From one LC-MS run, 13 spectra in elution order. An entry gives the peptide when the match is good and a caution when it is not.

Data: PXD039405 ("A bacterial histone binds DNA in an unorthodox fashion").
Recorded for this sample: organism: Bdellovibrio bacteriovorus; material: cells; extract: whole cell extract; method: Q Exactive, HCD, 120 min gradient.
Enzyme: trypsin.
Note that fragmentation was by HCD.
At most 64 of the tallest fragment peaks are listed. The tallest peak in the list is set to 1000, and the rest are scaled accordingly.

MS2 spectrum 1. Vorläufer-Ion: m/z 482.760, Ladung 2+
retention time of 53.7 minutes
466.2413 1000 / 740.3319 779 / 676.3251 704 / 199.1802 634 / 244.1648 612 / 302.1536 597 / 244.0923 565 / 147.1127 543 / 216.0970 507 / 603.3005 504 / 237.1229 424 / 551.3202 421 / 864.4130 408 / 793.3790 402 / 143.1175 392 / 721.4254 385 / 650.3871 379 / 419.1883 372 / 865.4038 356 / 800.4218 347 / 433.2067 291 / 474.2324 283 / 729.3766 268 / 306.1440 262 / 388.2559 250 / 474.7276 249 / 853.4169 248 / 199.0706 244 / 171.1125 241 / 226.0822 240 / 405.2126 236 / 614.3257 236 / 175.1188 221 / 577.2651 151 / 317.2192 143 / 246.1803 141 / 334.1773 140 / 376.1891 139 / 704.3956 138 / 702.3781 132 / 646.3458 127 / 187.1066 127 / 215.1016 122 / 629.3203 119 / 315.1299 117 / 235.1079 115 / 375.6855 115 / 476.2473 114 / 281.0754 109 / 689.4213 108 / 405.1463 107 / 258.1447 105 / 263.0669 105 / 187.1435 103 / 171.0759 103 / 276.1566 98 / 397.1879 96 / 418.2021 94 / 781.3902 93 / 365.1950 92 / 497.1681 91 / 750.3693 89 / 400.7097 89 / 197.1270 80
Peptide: NEAVYAAVK
Probability correct: 99%
Lower-ranked matches: -
Calculated monoisotopic mass: 963.5025 Da; Bonds covered: 7 of 8; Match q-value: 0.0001
Peak annotations: 147.1127 [y_1], 216.0970 [a_2], 226.0822 [b_2-H2O], 244.0923 [b_2], 246.1803 [y_2], 306.1440 [int(YAA)], 315.1299 [b_3], 317.2192 [y_3], 334.1773 [int(AVY)], 388.2559 [y_4], 405.2126 [int(AVYA)], 551.3202 [y_5], 577.2651 [b_5], 650.3871 [y_6], 704.3956 [y_7-NH3], 721.4254 [y_7]

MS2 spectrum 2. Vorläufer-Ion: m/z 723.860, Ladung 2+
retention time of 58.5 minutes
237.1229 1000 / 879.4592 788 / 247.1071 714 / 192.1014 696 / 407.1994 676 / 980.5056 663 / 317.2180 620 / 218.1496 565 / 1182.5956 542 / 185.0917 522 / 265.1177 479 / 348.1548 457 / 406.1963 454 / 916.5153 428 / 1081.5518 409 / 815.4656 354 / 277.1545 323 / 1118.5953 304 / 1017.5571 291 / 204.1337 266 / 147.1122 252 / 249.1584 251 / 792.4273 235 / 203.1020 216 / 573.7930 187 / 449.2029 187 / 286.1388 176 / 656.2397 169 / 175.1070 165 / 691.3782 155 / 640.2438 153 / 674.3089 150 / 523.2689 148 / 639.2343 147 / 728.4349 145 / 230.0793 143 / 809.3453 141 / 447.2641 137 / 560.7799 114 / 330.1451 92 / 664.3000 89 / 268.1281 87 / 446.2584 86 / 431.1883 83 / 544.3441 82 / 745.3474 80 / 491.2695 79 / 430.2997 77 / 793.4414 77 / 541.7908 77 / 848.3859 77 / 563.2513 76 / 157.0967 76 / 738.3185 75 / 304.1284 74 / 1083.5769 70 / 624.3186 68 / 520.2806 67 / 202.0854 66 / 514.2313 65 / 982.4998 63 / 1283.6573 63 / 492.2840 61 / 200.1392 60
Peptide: YTTTTSTM[+15.9949]NLVAK
Probability correct: 99%
Lower-ranked matches: -
Calculated monoisotopic mass: 1445.7072 Da; Bonds covered: 12 of 12; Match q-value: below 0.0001
Peak annotations: 147.1122 [y_1], 175.1070 [int(TT-CO)], 185.0917 [int(TT-H2O)], 200.1392 [y_2-H2O], 203.1020 [int(TT)], 218.1496 [y_2], 237.1229 [a_2], 247.1071 [b_2-H2O], 265.1177 [b_2], 317.2180 [y_3], 348.1548 [b_3-H2O], 430.2997 [y_4], 449.2029 [b_4-H2O], 544.3441 [y_5], 691.3782 [y_6], 792.4273 [y_7], 815.4656 [y_8-CH4SO], 879.4592 [y_8], 980.5056 [y_9], 1017.5571 [y_10-CH4SO], 1081.5518 [y_10], 1118.5953 [y_11-CH4SO], 1182.5956 [y_11], 1283.6573 [y_12]

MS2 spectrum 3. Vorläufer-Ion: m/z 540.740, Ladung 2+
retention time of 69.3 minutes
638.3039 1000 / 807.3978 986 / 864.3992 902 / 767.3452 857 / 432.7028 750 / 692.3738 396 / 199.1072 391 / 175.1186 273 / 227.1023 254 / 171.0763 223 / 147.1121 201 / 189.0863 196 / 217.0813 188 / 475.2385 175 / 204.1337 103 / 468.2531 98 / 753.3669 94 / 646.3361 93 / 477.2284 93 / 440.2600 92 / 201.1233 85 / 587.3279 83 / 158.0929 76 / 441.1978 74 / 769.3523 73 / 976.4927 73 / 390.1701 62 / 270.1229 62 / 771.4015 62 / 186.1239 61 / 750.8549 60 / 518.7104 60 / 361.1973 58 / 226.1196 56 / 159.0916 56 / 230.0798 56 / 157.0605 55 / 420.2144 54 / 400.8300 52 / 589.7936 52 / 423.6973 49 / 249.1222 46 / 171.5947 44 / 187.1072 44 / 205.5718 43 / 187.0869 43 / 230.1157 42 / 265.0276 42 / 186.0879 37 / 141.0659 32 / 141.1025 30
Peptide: TDPEYNWR
Probability correct: 99%
Lower-ranked matches: -
Calculated monoisotopic mass: 1079.4672 Da; Bonds covered: 6 of 7; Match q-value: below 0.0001
Peak annotations: 158.0929 [y_1-NH3], 159.0916 [imm. W], 175.1186 [y_1], 189.0863 [a_2], 199.1072 [int(PE-CO)], 217.0813 [b_2], 227.1023 [int(PE)], 361.1973 [y_2], 423.6973 [y_6-H2O^2], 432.7028 [y_6^2], 475.2385 [y_3], 638.3039 [y_4], 767.3452 [y_5], 864.3992 [y_6]

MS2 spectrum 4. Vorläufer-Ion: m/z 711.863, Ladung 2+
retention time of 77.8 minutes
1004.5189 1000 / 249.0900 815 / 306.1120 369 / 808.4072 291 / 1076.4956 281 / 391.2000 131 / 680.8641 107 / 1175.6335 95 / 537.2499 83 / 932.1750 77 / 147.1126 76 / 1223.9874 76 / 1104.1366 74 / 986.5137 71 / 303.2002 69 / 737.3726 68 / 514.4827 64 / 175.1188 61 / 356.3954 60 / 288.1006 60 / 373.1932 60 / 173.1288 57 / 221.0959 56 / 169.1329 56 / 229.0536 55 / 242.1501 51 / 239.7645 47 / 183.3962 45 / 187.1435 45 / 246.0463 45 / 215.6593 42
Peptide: M[+15.9949]TGLPVASISSSEK
Probability correct: 99%
Lower-ranked matches: -
Calculated monoisotopic mass: 1421.7072 Da; Bonds covered: 7 of 13; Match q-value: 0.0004
Peak annotations: 147.1126 [y_1], 221.0959 [a_2], 249.0900 [b_2], 288.1006 [b_3-H2O], 306.1120 [b_3], 537.2499 [y_5], 737.3726 [y_7], 808.4072 [y_8], 986.5137 [y_10-H2O], 1004.5189 [y_10]

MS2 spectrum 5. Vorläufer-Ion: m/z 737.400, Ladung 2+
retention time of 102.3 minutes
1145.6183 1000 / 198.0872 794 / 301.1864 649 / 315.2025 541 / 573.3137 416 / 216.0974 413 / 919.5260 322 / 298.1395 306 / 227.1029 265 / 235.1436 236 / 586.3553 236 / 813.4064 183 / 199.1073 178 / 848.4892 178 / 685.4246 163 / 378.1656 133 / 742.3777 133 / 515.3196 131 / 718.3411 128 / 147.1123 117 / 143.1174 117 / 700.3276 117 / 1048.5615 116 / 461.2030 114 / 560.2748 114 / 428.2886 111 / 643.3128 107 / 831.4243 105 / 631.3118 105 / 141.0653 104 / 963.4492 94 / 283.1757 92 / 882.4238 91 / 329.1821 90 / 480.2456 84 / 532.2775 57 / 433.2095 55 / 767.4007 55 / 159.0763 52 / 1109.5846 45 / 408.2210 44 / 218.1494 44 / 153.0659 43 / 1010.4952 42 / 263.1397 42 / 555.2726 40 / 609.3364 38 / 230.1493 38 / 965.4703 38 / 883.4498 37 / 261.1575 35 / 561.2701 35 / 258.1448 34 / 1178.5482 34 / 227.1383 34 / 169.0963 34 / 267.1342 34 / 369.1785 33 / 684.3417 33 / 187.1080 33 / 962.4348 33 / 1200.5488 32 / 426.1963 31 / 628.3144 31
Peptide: ASGLPEAYVASLPAK
Probability correct: 99%
Lower-ranked matches: -
Calculated monoisotopic mass: 1472.7875 Da; Bonds covered: 13 of 14; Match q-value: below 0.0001
Peak annotations: 141.0653 [b_2-H2O], 147.1123 [y_1], 159.0763 [b_2], 169.0963 [int(PA)], 198.0872 [b_3-H2O], 199.1073 [int(PE-CO)], 216.0974 [b_3], 218.1494 [y_2], 227.1029 [int(PE)], 235.1436 [int(YV-CO)], 258.1448 [int(SGL)], 263.1397 [int(YV)], 298.1395 [int(PEA)], 301.1864 [a_4], 315.2025 [y_3], 329.1821 [b_4], 408.2210 [b_5-H2O], 428.2886 [y_4], 461.2030 [int(PEAY)], 515.3196 [y_5], 555.2726 [b_6], 560.2748 [int(PEAYV)], 573.3137 [y_11^2], 586.3553 [y_6], 631.3118 [int(PEAYVA)], 685.4246 [y_7], 848.4892 [y_8], 919.5260 [y_9], 1048.5615 [y_10], 1145.6183 [y_11]

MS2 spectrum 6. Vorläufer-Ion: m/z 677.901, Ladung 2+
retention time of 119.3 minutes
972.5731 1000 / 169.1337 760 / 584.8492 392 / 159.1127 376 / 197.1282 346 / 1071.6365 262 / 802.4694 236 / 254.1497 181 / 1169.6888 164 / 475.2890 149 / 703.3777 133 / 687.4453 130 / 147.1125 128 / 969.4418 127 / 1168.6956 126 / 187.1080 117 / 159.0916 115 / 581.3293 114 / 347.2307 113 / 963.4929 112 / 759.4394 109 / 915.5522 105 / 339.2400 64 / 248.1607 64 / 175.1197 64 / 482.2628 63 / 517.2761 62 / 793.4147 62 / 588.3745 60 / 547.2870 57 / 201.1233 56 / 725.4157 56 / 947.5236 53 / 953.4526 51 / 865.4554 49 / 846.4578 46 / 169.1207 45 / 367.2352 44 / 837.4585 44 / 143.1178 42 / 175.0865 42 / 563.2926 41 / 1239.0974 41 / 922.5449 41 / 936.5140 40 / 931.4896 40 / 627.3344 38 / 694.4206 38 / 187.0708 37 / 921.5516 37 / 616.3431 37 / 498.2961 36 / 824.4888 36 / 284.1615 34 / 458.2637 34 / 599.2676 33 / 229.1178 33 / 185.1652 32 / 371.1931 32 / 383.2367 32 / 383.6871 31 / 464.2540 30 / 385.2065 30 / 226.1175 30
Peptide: SVPVGLDVLQVTK
Probability correct: 99%
Lower-ranked matches: -
Calculated monoisotopic mass: 1353.7868 Da; Bonds covered: 11 of 12; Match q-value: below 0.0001
Peak annotations: 147.1125 [y_1], 159.1127 [a_2], 169.1337 [int(VP-CO)], 187.1080 [b_2], 197.1282 [int(VP)], 201.1233 [int(VT)], 229.1178 [int(LD)], 248.1607 [y_2], 254.1497 [int(PVG)], 284.1615 [b_3], 347.2307 [y_3], 367.2352 [int(PVGL)], 385.2065 [int(VGLD)], 458.2637 [y_4-NH3], 475.2890 [y_4], 482.2628 [int(PVGLD)], 581.3293 [int(PVGLDV)], 584.8492 [y_11^2], 588.3745 [y_5], 687.4453 [y_6], 802.4694 [y_7], 915.5522 [y_8], 972.5731 [y_9], 1071.6365 [y_10], 1168.6956 [y_11], 1169.6888 [y_11 M+1]

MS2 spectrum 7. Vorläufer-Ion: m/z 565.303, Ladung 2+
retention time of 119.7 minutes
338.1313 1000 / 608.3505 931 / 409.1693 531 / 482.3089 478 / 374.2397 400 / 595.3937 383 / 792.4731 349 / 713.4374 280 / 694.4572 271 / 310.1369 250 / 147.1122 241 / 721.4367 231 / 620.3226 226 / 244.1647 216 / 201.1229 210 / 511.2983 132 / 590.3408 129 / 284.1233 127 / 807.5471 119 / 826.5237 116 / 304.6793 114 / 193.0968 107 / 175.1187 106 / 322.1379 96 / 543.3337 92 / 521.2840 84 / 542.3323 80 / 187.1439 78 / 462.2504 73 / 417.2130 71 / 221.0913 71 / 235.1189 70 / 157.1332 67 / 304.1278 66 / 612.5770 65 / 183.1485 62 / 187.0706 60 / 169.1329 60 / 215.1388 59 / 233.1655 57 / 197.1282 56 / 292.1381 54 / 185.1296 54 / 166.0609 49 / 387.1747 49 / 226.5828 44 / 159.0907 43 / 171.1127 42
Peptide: YSSALKSAFR
Probability correct: 90%
Lower-ranked matches: -
Calculated monoisotopic mass: 1128.5928 Da; Bonds covered: 4 of 9; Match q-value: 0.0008
Peak annotations: 157.1332 [int(AL-CO)], 175.1187 [y_1], 185.1296 [int(AL)], 304.6793 [y_5^2], 310.1369 [a_3], 338.1313 [b_3], 409.1693 [b_4], 462.2504 [y_4-H2O], 590.3408 [y_5-H2O], 608.3505 [y_5], 721.4367 [y_6], 792.4731 [y_7]

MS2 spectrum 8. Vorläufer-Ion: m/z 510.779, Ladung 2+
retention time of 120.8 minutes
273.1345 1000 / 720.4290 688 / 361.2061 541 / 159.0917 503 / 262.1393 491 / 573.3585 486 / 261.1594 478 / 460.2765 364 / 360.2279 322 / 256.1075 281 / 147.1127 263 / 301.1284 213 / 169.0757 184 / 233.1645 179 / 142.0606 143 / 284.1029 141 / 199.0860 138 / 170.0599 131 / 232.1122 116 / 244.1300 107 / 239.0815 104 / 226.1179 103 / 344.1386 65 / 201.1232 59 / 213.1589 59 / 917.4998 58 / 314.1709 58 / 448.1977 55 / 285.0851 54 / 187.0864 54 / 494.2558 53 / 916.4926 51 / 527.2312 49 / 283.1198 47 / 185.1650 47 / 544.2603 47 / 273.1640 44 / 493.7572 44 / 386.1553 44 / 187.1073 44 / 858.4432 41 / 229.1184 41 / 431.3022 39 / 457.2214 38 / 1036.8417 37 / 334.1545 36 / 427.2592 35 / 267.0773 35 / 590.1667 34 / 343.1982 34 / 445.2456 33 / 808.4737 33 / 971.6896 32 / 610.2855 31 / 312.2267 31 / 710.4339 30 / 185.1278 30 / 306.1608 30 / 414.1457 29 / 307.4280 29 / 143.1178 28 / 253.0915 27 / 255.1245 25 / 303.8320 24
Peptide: NWFLVVDK
Probability correct: 99%
Lower-ranked matches: -
Calculated monoisotopic mass: 1019.5440 Da; Bonds covered: 6 of 7; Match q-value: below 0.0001
Peak annotations: 147.1127 [y_1], 159.0917 [imm. W], 185.1650 [int(LV-CO)], 213.1589 [int(LV)], 233.1645 [int(FL-CO)], 244.1300 [y_2-H2O], 261.1594 [int(FL)], 262.1393 [y_2], 273.1345 [a_2], 283.1198 [b_2-H2O], 284.1029 [b_2-NH3], 301.1284 [b_2], 306.1608 [int(WF-CO)], 312.2267 [int(LVV)], 314.1709 [int(VVD)], 334.1545 [int(WF)], 343.1982 [y_3-H2O], 360.2279 [int(FLV)], 361.2061 [y_3], 445.2456 [y_7-NH3^2], 448.1977 [b_3], 460.2765 [y_4], 544.2603 [b_4-NH3], 573.3585 [y_5], 720.4290 [y_6]

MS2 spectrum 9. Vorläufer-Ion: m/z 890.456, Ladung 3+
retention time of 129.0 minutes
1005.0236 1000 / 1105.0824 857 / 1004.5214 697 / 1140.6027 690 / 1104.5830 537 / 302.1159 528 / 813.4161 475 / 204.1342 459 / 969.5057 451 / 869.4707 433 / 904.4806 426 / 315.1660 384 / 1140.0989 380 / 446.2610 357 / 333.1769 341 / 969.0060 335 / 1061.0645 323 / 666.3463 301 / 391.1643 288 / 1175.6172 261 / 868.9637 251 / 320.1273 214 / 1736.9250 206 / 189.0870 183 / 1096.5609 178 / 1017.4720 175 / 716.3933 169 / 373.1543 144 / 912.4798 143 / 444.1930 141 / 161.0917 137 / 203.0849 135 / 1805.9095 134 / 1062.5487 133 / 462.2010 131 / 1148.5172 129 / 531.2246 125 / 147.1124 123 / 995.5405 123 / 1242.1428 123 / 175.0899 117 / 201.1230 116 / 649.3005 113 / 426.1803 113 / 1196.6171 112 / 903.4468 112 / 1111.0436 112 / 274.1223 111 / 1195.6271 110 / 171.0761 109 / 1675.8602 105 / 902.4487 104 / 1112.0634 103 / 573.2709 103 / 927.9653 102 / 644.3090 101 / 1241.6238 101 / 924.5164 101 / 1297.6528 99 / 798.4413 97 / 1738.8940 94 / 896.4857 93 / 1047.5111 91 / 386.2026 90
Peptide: STMAASLAEAPTLRDELVFGYLEGK
Probability correct: 99%
Lower-ranked matches: -
Calculated monoisotopic mass: 2668.3418 Da; Bonds covered: 16 of 24; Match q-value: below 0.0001
Peak annotations: 147.1124 [y_1], 161.0917 [a_2], 171.0761 [b_2-H2O], 175.0899 [int(MA-CO)], 189.0870 [b_2], 201.1230 [int(SL)], 203.0849 [int(MA)], 204.1342 [y_2], 274.1223 [int(MAA)], 302.1159 [b_3-H2O], 315.1660 [y_3-H2O], 320.1273 [b_3], 333.1769 [y_3], 373.1543 [b_4-H2O], 391.1643 [b_4], 444.1930 [b_5-H2O], 446.2610 [y_4], 462.2010 [b_5], 531.2246 [b_6-H2O], 644.3090 [b_7-H2O], 666.3463 [y_6], 813.4161 [y_7], 868.9637 [y_15^2], 869.4707 [y_15^2 M+1], 904.4806 [y_16^2], 912.4798 [y_8], 969.0060 [y_17^2], 969.5057 [y_17^2 M+1], 1004.5214 [y_18^2], 1005.0236 [y_18^2 M+1], 1061.0645 [y_19^2], 1104.5830 [y_20^2], 1105.0824 [y_20^2 M+1], 1140.0989 [y_21^2], 1140.6027 [y_21^2 M+1], 1175.6172 [y_22^2], 1736.9250 [y_15]

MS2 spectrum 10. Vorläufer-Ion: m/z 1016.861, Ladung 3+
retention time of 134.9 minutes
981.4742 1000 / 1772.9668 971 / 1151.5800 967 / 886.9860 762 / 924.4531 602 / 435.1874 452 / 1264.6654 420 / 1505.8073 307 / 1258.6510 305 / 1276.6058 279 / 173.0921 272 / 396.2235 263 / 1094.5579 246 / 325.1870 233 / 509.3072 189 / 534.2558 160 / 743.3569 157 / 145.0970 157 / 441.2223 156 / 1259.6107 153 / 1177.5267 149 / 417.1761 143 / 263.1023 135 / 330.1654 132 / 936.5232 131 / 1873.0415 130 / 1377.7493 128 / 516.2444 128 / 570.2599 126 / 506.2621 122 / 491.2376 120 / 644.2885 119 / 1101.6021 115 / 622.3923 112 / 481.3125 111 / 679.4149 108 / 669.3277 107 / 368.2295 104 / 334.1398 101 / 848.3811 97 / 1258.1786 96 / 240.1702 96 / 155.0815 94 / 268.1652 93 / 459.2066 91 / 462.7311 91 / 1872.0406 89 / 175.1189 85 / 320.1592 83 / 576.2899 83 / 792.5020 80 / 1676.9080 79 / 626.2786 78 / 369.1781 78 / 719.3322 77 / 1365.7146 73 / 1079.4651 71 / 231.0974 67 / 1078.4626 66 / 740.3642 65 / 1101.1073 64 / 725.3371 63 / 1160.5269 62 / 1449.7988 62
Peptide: TAFDVGQETEVVPGIGALLGLGPSAVEHER
Probability correct: 99%
Lower-ranked matches: -
Calculated monoisotopic mass: 3047.5564 Da; Bonds covered: 21 of 29; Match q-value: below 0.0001
Peak annotations: 145.0970 [a_2], 155.0815 [b_2-H2O], 173.0921 [b_2], 175.1189 [y_1], 231.0974 [int(ET)], 263.1023 [int(FD)], 268.1652 [int(PGI)], 320.1592 [b_3], 325.1870 [int(PGIG)], 330.1654 [int(TEV)], 334.1398 [int(AFD)], 396.2235 [int(PGIGA)], 417.1761 [b_4-H2O], 435.1874 [b_4], 441.2223 [y_3], 459.2066 [int(ETEV)], 462.7311 [y_8^2], 491.2376 [y_9^2], 506.2621 [a_5], 509.3072 [int(PGIGAL)], 516.2444 [b_5-H2O], 534.2558 [b_5], 570.2599 [y_4], 576.2899 [y_11^2], 669.3277 [y_5], 719.3322 [b_7], 740.3642 [y_6], 848.3811 [b_8], 886.9860 [y_18^2], 924.4531 [y_8], 936.5232 [y_19^2], 981.4742 [y_9], 1078.4626 [b_10], 1079.4651 [b_10 M+1], 1094.5579 [y_10], 1101.1073 [y_22^2], 1101.6021 [y_22^2 M+1], 1151.5800 [y_11], 1160.5269 [b_11-NH3], 1177.5267 [b_11], 1258.1786 [y_25^2], 1264.6654 [y_12], 1276.6058 [b_12], 1377.7493 [y_13], 1505.8073 [y_15], 1772.9668 [y_18], 1872.0406 [y_19], 1873.0415 [y_19 M+1]

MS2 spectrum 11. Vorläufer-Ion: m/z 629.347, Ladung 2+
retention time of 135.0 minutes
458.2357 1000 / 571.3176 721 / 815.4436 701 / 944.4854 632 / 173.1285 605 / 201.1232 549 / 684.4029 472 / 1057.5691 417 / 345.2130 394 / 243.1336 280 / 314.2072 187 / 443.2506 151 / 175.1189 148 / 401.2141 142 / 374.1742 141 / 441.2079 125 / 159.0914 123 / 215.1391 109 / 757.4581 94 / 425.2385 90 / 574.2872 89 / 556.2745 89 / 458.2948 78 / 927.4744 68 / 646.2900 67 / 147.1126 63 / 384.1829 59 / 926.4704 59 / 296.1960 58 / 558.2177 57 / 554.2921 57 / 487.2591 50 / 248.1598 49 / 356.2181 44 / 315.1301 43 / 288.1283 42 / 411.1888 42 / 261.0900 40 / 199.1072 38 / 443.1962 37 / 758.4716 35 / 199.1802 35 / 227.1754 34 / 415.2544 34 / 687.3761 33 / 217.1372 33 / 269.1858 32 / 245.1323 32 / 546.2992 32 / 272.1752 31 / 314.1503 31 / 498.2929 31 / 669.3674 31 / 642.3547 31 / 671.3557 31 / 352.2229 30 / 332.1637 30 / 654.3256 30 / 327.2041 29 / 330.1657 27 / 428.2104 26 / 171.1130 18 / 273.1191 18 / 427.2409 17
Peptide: SLLEMILGPER
Probability correct: 99%
Lower-ranked matches: -
Calculated monoisotopic mass: 1256.6799 Da; Bonds covered: 8 of 10; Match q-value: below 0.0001
Peak annotations: 171.1130 [int(LG)], 173.1285 [a_2], 175.1189 [y_1], 199.1802 [int(LL-CO)], 201.1232 [b_2], 215.1391 [int(LE-CO)], 217.1372 [int(MI-CO)], 227.1754 [int(LL)], 243.1336 [int(LE)], 245.1323 [int(MI)], 261.0900 [int(EM)], 296.1960 [b_3-H2O], 314.2072 [b_3], 356.2181 [int(LLE)], 374.1742 [int(LEM)], 384.1829 [y_3-NH3], 401.2141 [y_3], 415.2544 [a_4], 425.2385 [b_4-H2O], 441.2079 [y_4-NH3], 443.2506 [b_4], 458.2357 [y_4], 487.2591 [int(LLEM)], 546.2992 [a_5], 554.2921 [y_5-NH3], 556.2745 [b_5-H2O], 571.3176 [y_5], 574.2872 [b_5], 669.3674 [b_6-H2O], 684.4029 [y_6], 687.3761 [b_6], 815.4436 [y_7], 926.4704 [y_8-H2O], 927.4744 [y_8-H2O M+1], 944.4854 [y_8], 1057.5691 [y_9]
Probable co-eluting peptide: QDALM[+15.9949]ALTGNVWLIPTK, charge 3, m/z 629.67; its peaks: 147.1126 [y_1], 248.1598 [y_2], 315.1301 [b_3], 345.2130 [y_3], 428.2104 [b_4], 458.2948 [y_4], 646.2900 [b_6], 757.4581 [y_6]

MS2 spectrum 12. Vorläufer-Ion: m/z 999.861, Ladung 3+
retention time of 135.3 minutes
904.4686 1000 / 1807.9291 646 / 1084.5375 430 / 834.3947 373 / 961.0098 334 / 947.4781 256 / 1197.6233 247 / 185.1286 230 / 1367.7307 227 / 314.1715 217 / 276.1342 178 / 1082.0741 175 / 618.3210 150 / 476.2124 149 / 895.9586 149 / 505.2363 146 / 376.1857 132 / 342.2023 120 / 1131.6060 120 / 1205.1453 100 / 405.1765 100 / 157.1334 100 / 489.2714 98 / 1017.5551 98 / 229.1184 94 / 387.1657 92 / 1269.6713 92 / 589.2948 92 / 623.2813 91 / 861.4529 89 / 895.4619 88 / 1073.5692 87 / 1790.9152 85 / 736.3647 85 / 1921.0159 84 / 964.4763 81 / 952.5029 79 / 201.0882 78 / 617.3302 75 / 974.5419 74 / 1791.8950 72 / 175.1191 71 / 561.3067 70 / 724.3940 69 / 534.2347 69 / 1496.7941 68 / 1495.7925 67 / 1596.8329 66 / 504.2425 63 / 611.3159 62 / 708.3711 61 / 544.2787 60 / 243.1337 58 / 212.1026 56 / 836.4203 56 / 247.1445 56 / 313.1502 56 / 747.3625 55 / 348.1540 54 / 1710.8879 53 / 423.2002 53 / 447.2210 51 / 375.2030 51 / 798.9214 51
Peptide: IAEFGAFVEILPNTQGLLHISEISNER
Probability correct: 99%
Lower-ranked matches: -
Calculated monoisotopic mass: 2996.5607 Da; Bonds covered: 20 of 26; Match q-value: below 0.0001
Peak annotations: 157.1334 [a_2], 175.1191 [y_1], 185.1286 [b_2], 201.0882 [int(AE)], 212.1026 [int(PN)], 229.1184 [int(VE)], 243.1337 [int(EI)], 247.1445 [int(FV)], 276.1342 [int(FGA)], 313.1502 [int(PNT)], 314.1715 [b_3], 342.2023 [int(VEI)], 348.1540 [int(AEF)], 375.2030 [int(GAFV)], 376.1857 [int(FVE)], 405.1765 [int(AEFG)], 423.2002 [int(FGAF)], 447.2210 [int(AFVE)], 489.2714 [int(FVEI)], 505.2363 [y_4], 561.3067 [a_6], 589.2948 [b_6], 611.3159 [int(PNTQGL)], 618.3210 [y_5], 708.3711 [a_7], 736.3647 [b_7], 747.3625 [y_6], 798.9214 [y_14^2], 834.3947 [y_7], 895.4619 [y_16-H2O^2], 895.9586 [y_16-NH3^2], 904.4686 [y_16^2], 947.4781 [y_8], 952.5029 [y_17-NH3^2], 961.0098 [y_17^2], 964.4763 [b_9], 1017.5551 [y_18^2], 1082.0741 [y_19^2], 1084.5375 [y_9], 1131.6060 [y_20^2], 1197.6233 [y_10], 1205.1453 [y_21^2], 1367.7307 [y_12], 1495.7925 [y_13], 1496.7941 [y_13 M+1], 1596.8329 [y_14], 1710.8879 [y_15], 1790.9152 [y_16-NH3], 1807.9291 [y_16], 1921.0159 [y_17]

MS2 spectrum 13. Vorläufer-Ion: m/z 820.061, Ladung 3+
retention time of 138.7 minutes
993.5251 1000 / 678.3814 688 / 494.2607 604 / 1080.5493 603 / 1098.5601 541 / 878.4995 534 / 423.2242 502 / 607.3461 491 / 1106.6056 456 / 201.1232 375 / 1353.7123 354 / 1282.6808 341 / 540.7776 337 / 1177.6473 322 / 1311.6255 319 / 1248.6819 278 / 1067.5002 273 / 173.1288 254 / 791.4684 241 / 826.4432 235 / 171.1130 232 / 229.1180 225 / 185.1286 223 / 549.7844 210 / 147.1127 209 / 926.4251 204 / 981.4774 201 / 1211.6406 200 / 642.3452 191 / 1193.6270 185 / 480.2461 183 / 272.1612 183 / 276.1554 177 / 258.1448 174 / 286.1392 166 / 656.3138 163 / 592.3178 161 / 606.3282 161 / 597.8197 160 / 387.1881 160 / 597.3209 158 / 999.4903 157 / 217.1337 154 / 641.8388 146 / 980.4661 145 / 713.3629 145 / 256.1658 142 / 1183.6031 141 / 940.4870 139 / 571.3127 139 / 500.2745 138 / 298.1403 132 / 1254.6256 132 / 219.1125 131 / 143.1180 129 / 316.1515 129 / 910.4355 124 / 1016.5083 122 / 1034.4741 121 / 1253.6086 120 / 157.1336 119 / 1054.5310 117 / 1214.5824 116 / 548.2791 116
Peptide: SLAFELEEDLPFSSDNAIFDAK
Probability correct: 70%
Lower-ranked matches: SLAFELEEDLPFSSENAVFDAK, probability 20%
More than one sequence is compatible with the scan.
Peak annotations for the leading candidate: 147.1127 [y_1], 173.1288 [a_2], 201.1232 [b_2], 272.1612 [b_3], 316.1515 [y_3-NH3], 480.2461 [y_4], 548.2791 [b_5], 656.3138 [y_12^2], 980.4661 [y_9], 1034.4741 [b_9], 1067.5002 [y_10], 1214.5824 [y_11], 1311.6255 [y_12]